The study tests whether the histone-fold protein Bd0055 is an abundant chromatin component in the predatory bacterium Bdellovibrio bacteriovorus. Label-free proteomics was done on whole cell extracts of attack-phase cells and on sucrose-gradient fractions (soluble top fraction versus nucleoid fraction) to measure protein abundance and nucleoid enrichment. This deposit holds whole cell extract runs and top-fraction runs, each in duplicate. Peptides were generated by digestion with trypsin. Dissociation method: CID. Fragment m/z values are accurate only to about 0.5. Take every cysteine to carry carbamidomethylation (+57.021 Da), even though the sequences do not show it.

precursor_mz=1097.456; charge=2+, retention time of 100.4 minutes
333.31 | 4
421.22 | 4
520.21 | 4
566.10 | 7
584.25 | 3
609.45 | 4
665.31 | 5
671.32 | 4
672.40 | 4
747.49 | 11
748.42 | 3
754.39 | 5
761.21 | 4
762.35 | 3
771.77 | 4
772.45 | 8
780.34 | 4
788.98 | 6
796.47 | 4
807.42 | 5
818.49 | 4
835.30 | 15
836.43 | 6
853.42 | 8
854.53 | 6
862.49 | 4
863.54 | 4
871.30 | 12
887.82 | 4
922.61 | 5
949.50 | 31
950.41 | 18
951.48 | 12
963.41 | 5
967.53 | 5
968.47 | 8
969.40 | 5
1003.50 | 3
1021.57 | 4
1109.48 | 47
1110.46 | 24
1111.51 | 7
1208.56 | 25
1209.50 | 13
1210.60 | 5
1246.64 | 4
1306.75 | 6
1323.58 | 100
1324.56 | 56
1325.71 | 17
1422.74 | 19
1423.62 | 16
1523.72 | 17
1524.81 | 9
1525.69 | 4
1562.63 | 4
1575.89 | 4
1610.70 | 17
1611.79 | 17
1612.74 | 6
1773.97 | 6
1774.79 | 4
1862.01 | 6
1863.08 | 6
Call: GM[Oxidation]TDYSTVDVCSDNSNVWK (99%)
Molecular formula: C90H136N24O36S2
Explained intensity: 70%
Protein match: PilZ domain-containing protein (Bd1996, Q6MLL2)
Protein positions: 93-111
Protein's organism: Bdellovibrio bacteriovorus
Order not fixed by the main ion series: G1-D4, N14-V17, W18-K19
Ion assignments:
y2: 333.31
b4: 421.22
b5-H2O: 566.10
b5: 584.25
b6: 671.32
y6: 747.49
y6 iso1: 748.42
b7-H2O: 754.39
b7: 772.45
b8-H2O: 853.42
y7: 862.49
b8: 871.30
y8: 949.50
y8 iso1: 950.41
b9-H2O: 968.47
y9: 1109.48
y9 iso1: 1110.46
y10: 1208.56
y10 iso1: 1209.50
y11: 1323.58
y11 iso1: 1324.56
y12: 1422.74
y12 iso1: 1423.62
y13: 1523.72
y13 iso1: 1524.81
y14: 1610.70
y14 iso1: 1611.79